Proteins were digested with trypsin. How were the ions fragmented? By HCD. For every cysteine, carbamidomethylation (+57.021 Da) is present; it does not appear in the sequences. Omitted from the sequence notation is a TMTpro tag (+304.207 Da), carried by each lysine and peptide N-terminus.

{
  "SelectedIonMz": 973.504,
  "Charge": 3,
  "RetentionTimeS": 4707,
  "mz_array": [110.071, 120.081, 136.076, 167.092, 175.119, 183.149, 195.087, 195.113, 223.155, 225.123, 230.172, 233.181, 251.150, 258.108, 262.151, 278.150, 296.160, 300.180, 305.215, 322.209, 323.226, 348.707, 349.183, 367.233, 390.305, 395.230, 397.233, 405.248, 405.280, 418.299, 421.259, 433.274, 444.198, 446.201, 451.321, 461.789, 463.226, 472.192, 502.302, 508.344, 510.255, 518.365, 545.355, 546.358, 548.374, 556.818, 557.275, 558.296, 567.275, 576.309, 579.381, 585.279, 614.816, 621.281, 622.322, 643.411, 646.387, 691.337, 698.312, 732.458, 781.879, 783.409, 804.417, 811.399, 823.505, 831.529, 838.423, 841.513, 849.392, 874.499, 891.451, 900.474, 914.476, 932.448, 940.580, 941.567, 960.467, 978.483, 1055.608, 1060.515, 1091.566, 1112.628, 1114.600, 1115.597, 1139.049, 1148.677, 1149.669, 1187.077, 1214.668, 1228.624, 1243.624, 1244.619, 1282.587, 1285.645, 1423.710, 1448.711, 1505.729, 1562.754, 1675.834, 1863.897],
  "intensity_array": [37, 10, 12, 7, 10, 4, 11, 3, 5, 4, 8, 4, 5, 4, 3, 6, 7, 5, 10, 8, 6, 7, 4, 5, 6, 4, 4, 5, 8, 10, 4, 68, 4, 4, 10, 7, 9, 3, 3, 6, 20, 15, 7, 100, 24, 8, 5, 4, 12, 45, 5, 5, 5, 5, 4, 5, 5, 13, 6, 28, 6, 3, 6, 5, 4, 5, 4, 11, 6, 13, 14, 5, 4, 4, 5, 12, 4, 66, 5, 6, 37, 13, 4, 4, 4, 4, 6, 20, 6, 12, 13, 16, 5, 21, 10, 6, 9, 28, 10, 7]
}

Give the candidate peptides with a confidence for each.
{"QIPPTVDGMLGGYGHISSIDINSSR": "confident, 99%"}

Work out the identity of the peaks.
175.119 y1, 262.151 y2, 349.183 y3, 463.226 y4, 576.309 y5, 691.337 y6, 804.417 y7, 891.451 y8, 978.483 y9, 1091.566 y10, 1228.624 y11, 614.816 y11^2+, 1285.645 y12, 1448.711 y13, 1505.729 y14, 1562.754 y15, 781.879 y15^2+, 1675.834 y16, 838.423 y16^2+, 1863.897 y18, 932.448 y18^2+, 1187.077 y23^2+, 1243.624 y24^2+, 433.274 b1, 546.358 b2, 643.411 b3, 841.513 b5, 940.580 b6, 1055.608 b7, 1112.628 b8, 914.476 b15^2+, 1114.600 b19^2+, 446.201 y4-17, 558.296 y5-18, 960.467 y9-18, 823.505 b5-18, 405.280 a1, 518.365 a2, 167.092 int. GH-28, 195.087 int. GH, 195.113 int. PP, 223.155 int. HI-28, 251.150 int. HI, 278.150 int. PPT-18, 296.160 int. PPT, 395.230 int. PPTV, 510.255 int. PPTVD, 567.275 int. PPTVDG, 110.071 immonium H, 136.076 immonium Y, 305.215 intact tag